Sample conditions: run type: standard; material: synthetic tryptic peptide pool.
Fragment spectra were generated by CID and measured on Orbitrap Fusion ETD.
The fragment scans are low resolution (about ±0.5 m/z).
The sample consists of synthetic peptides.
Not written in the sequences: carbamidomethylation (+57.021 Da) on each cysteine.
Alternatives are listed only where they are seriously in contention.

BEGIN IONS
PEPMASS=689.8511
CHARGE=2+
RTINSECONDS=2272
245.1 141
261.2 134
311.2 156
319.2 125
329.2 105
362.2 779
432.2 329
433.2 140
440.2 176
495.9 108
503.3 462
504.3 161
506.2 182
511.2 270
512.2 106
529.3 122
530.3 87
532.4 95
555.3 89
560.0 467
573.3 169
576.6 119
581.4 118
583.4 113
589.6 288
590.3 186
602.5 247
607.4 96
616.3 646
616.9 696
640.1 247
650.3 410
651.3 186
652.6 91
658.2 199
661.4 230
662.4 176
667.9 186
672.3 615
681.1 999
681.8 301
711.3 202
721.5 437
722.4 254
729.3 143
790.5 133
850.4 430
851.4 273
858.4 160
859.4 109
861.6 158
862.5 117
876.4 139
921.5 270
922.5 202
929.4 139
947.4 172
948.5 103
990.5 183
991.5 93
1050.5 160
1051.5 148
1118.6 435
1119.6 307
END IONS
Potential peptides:
1) RYVLEEAEQLE - 99%
PTMs: none
Chemical formula: C60H95N15O22
Calculated mass: 1377.6776 Da
Precursor mass error: +7.3 ppm
Explained intensity: 25%
Bonds covered: 7 of 10
Order not shown by the fragments: R1-L4
Ions assigned: {"261.2": "y2", "532.4": "b4", "661.4": "b5", "790.5": "b6", "861.6": "b7", "990.5": "b8", "1118.6": "b9", "560.0": "b9 2+", "616.3": "b10 2+", "681.1": "parent-H2O 2+", "991.5": "b8 isotope", "1119.6": "b9 isotope"}